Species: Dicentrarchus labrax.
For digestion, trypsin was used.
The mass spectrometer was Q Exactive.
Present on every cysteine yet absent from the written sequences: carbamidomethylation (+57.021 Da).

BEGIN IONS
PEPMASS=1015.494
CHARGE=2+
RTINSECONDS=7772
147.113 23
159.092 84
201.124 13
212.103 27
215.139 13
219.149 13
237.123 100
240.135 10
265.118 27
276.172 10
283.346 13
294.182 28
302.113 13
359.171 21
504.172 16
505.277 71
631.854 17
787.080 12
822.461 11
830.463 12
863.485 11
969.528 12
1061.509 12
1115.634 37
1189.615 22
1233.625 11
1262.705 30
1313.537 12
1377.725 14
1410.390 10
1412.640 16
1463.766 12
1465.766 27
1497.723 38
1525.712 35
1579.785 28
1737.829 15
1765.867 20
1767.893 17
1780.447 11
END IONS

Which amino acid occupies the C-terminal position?
Lysine (K).

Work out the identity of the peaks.
147.113: y1 +K
294.182: y2 +F
505.277: y4 +PN
1115.634: y9
1262.705: y10 +F
631.854: y10²⁺
1377.725: y11 +D
1579.785: y13 +DS
1765.867: y14 +W
265.118: b2 +TY
1525.712: b12
276.172: y2-H2O
237.123: a2
1497.723: a12
212.103: internal PN
302.113: internal WD
359.171: internal PNF
504.172: internal WDSD
159.092: imm(W)

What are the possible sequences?
TYWDSDFPRPFLPNFK
Confidence: very high

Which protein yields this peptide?
UDP-glucuronosyltransferase (A0A8P4G494), residues 261 to 276; the same sequence is also encoded elsewhere (other genes: 2).